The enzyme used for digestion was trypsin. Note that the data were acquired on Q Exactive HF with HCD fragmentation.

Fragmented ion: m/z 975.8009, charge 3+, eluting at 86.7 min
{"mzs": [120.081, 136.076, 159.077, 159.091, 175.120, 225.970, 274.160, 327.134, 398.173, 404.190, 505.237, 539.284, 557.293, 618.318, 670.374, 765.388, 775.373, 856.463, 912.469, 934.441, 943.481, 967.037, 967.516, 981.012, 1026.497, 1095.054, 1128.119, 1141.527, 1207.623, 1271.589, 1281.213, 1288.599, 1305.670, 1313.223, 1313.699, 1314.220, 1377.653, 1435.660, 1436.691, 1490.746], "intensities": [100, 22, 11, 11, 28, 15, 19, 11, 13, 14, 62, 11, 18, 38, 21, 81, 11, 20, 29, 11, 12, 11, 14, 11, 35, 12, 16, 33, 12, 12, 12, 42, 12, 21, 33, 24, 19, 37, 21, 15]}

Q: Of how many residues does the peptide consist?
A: Its length is 25 residues.

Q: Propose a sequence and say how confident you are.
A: SAVGLELWSMTSDIFFDNFFITNDR (almost certain)

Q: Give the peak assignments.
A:
  120.081 immonium F
  159.077 b2
  159.091 immonium W
  175.120 y1
  404.190 y3
  505.237 y4
  539.284 b6-H2O
  557.293 b6
  618.318 y5
  670.374 b7
  765.388 y6
  856.463 b8
  912.469 y7
  943.481 b9
  1026.497 y8
  1141.527 y9
  1271.589 y10-NH3
  1288.599 y10
  1377.653 b13
  1435.660 y11
  1490.746 b14

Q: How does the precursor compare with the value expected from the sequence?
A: The m/z calculates to 975.7970, so the error is +4.0 ppm.

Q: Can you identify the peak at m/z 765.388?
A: The peak at m/z 765.388 is assigned to y6, which represents the last 6 residues (FITNDR), charge 1+.

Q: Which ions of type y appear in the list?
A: y1, y3, y4, y5, y6, y7, y8, y9, y10 and y11.

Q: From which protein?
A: Calnexin (F2P81_008372, A0A6A4T240), residues 426 to 450; number of other genes with the same peptide: 2.